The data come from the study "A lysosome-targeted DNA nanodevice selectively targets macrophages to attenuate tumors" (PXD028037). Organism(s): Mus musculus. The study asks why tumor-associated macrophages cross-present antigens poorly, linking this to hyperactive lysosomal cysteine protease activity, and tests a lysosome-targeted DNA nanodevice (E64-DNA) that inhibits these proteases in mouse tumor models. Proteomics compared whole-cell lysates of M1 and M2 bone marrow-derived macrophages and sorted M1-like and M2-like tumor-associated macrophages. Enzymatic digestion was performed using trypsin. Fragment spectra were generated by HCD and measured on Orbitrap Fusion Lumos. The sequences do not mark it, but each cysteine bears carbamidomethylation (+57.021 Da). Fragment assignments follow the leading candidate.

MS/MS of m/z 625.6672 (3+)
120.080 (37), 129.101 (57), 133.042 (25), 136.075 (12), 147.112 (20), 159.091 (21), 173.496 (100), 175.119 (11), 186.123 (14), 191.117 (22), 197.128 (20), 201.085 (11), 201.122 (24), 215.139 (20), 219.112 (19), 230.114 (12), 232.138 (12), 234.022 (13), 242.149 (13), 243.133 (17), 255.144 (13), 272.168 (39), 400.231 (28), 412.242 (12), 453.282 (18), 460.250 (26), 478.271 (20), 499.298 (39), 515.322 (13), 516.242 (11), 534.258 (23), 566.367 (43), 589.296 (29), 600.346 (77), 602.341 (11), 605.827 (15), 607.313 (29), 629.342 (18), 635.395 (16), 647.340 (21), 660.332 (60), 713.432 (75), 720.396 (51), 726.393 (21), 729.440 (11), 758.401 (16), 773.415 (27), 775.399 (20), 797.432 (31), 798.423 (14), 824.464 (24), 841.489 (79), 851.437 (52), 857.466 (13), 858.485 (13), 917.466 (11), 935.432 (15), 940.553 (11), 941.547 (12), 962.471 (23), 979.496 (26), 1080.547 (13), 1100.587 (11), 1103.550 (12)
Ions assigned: Imm-F = 120.080; Imm-C(cam) = 133.042; y1+ = 175.119; a2+ = 191.117; b2+ = 219.112; y2-NH3+ = 255.144; y2+ = 272.168; y3+ = 400.231; y7-H2O++ = 412.242; y4+ = 499.298; b5-H2O+ = 516.242; b5+ = 534.258; y5+ = 600.346; y10-H2O++ = 605.827; b6+ = 647.340; y6+ = 713.432; b7+ = 775.399; y7-NH3+ = 824.464; y7+ = 841.489; b8+ = 935.432; y8+ = 940.553; y9+ = 1100.587
Proposed peptide: FASDLLQCVQLTVQPR
Probability: 99%
PTMs: only the fixed ones; Molecular formula: C82H135N23O25S; Theoretical neutral mass: 1873.9720 Da; Error: +4.1 ppm; Bond coverage: 12 of 15; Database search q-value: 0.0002; Protein's organism: Mus musculus; Order not shown by the fragments: F1-A2, S3-L5
Probably co-isolated: AGKPVICATQMLESMIK/3 at m/z 626.33, with y1+ = 147.112; b5+ = 453.282; y4+ = 478.271; b6+ = 566.367; y5+ = 607.313; y6+ = 720.396; b7+ = 726.393; b8+ = 797.432; y7+ = 851.437; y8+ = 979.496; y9+ = 1080.547